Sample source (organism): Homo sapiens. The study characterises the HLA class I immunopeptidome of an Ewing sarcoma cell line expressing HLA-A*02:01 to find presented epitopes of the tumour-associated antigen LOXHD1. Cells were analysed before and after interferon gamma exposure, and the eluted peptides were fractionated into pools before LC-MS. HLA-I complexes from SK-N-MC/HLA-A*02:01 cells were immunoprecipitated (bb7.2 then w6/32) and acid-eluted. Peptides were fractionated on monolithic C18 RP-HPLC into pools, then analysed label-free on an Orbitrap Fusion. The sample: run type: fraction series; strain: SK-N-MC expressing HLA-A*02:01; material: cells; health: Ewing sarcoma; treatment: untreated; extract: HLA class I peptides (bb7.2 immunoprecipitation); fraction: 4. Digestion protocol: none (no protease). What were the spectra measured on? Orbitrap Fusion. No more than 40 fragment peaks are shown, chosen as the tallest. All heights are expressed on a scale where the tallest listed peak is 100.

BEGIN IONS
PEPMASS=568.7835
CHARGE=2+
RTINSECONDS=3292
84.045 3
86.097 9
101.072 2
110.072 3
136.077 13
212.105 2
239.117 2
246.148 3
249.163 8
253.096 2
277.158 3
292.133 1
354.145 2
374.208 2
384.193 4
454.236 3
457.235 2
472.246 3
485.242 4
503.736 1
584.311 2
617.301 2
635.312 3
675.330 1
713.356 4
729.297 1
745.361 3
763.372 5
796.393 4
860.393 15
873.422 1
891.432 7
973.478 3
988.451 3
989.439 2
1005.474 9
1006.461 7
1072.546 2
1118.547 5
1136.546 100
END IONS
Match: QTIEYQQNL
Posterior probability: 0.99
Competing matches: none
Monoisotopic mass: 1135.5510 Da; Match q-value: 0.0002; Neutral mass: 1135.552 Da; Stretches of unproven order: Q1-E4
Fragment assignments: imm(E-H2O) = 84.05 | imm(L/I) = 86.10 | a1 = 101.07 | imm(Y) = 136.08 | b2-H2O = 212.11 | y2 = 246.15 | y3 = 374.21 | b4-H2O = 454.24 | b4 = 472.25 | y4-NH3 = 485.24 | b5-H2O = 617.30 | b5 = 635.31 | b6-H2O = 745.36 | b6 = 763.37 | b7-H2O = 873.42 | b7 = 891.43 | b8-NH3 = 988.45 | b8 = 1005.47
Probable co-eluting peptide: YLM[+15.9949]EVTHDL, charge 2, m/z 568.77; its peaks: b2 = 277.16 | y3 = 384.19 | y5 = 584.31 | y6 = 713.36 | y7 = 860.39 | y8 = 973.48